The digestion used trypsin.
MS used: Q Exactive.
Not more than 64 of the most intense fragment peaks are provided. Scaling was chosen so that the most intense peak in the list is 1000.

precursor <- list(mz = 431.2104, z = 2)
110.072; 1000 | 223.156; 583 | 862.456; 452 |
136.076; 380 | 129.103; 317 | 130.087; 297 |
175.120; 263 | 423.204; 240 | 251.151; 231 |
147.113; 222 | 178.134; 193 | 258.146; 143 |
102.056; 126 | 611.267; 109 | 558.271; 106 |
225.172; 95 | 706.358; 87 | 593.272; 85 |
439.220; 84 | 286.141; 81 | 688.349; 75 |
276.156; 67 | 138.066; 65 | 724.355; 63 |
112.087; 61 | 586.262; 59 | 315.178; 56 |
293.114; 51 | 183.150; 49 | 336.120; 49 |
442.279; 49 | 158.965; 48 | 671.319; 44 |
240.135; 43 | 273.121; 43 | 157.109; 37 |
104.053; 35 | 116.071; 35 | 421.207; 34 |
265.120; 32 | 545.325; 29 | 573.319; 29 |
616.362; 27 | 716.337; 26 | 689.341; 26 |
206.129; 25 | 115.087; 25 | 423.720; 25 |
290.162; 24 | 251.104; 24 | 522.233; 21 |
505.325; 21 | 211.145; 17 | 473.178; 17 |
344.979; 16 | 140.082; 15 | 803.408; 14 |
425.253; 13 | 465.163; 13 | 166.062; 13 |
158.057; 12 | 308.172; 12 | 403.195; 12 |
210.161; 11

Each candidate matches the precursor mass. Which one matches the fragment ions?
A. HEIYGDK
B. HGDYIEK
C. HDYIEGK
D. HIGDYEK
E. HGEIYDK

HIGDYEK, choice D. Count of matched b and y ions: 2 for A, 5 for B, 3 for C, 9 for D and 2 for E.

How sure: 0.99
Matched peaks: 147.113: y1 | 276.156: y2 | 439.220: y3 | 611.267: y5 | 724.355: y6 | 251.151: b2 | 308.172: b3 | 423.204: b4 | 586.262: b5 | 129.103: y1-H2O | 130.087: y1-NH3 | 258.146: y2-H2O | 421.207: y3-H2O | 290.162: b3-H2O | 223.156: a2 | 558.271: a5 | 265.120: int YE-CO | 286.141: int IGD | 293.114: int YE | 336.120: int GDY | 465.163: int GDYE | 102.056: imm E | 110.072: imm H | 136.076: imm Y
Likely also present: RIATMDR (2+), giving 175.120: y1 | 442.279: b4 | 522.233: y4 | 573.319: b5 | 593.272: y5 | 688.349: b6 | 706.358: y6